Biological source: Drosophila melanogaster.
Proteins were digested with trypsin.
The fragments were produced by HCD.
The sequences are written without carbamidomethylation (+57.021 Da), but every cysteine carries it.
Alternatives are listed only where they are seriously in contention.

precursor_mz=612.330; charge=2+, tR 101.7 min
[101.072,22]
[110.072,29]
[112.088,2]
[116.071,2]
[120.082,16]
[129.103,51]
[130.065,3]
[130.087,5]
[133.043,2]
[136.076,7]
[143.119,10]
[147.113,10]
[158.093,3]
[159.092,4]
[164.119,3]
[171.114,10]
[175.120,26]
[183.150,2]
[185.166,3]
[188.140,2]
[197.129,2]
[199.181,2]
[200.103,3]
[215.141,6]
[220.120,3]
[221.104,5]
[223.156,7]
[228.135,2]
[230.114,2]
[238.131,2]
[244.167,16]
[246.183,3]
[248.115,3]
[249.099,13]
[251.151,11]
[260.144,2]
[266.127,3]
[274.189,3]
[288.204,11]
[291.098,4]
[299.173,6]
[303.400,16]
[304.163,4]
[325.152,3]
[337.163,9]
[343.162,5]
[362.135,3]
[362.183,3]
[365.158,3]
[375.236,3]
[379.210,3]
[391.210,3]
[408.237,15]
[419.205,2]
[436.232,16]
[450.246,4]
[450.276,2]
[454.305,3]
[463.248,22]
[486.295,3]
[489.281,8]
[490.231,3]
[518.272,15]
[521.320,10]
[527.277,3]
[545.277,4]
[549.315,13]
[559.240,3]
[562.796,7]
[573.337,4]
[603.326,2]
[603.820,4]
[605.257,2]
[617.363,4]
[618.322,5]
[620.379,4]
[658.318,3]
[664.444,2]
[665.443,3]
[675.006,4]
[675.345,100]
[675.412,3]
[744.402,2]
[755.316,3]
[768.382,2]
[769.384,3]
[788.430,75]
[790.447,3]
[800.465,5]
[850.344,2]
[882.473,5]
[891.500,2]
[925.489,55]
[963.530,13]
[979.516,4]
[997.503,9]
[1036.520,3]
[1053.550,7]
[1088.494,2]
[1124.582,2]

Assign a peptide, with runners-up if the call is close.
#1 VAQHLGENTVR, probability 0.99

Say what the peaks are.
y6 675.345
y7 788.430
y8 925.489
H immonium 110.072
y1 175.120
Q immonium 101.072
y8²⁺ 463.248
b4 436.232
a4 408.237
y9-H2O²⁺ 518.272
b5 549.315
internal HL 251.151
a5 521.320
a2 143.119
b2 171.114
internal AQH 337.163
y4 489.281
internal HL-CO 223.156
y9 1053.550
y10²⁺ 562.796
b3 299.173
y5 618.322
internal AQHL 450.246
prec-NH3²⁺ 603.820
y3 375.236
internal AQ 200.103
y1-NH3 158.093
y9-NH3 1036.520
internal QHL 379.210
y2 274.189
y9²⁺ 527.277
internal QH 266.127
y6-NH3 658.318
y10 1124.582
internal QH-CO 238.131
R-NH3 immonium 112.088
prec-H2O²⁺ 603.326
b4-NH3 419.205